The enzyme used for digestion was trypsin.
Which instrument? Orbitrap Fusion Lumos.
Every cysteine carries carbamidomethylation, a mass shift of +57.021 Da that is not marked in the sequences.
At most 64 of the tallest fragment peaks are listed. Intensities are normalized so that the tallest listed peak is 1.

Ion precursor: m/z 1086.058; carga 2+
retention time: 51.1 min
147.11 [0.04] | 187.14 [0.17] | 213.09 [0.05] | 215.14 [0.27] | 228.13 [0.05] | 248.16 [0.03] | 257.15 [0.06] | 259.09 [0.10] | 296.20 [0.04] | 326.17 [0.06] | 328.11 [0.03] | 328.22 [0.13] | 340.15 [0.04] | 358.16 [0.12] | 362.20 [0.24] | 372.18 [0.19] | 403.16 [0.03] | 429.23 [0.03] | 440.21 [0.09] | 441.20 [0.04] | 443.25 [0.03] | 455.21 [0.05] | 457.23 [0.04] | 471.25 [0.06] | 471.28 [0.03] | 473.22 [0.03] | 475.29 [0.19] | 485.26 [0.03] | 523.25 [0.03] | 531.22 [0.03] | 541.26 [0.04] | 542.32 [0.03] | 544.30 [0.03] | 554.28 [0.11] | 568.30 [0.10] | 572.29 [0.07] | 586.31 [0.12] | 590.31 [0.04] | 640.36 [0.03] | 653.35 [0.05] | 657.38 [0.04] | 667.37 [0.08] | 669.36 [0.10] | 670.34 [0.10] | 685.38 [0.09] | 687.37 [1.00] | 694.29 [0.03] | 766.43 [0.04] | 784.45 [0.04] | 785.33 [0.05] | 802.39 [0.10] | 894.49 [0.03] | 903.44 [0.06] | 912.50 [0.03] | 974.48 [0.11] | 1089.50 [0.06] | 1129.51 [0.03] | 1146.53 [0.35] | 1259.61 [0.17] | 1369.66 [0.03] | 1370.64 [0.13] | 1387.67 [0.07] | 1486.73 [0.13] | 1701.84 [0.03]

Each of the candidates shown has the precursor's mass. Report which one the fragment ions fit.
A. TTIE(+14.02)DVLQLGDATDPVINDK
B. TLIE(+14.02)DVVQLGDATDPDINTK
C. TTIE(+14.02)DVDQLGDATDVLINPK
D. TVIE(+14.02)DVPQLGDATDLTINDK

It's B: TLIE(+14.02)DVVQLGDATDPDINTK. Per candidate, the matched b and y ions number 3 for A, 21 for B, 1 for C and 3 for D.

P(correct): 0.90
Marked peaks:
147.11: y1
187.14: a2
213.09: int DP
215.14: b2
228.13: int VQ
248.16: y2
257.15: int IE(+14.02)
259.09: int E(+14.02)D
326.17: int PDI
328.11: int DPD
328.22: b3
340.15: int E(+14.02)DV-H2O
358.16: int E(+14.02)DV
362.20: y3
372.18: int IE(+14.02)D
440.21: int PDIN
441.20: int DPDI
457.23: int E(+14.02)DVV
471.25: int IE(+14.02)DV
471.28: b4
475.29: y4
485.26: int LIE(+14.02)D
541.26: int PDINT
568.30: b5-H2O
586.31: b5
590.31: y5
657.38: a6
667.37: b6-H2O
669.36: y6-H2O
670.34: y6-NH3
685.38: b6
687.37: y6
766.43: b7-H2O
784.45: b7
802.39: y7
894.49: b8-H2O
903.44: y8
912.50: b8
974.48: y9
1089.50: y10
1129.51: y11-NH3
1146.53: y11
1259.61: y12
1369.66: y13-H2O
1370.64: y13-NH3
1387.67: y13
1486.73: y14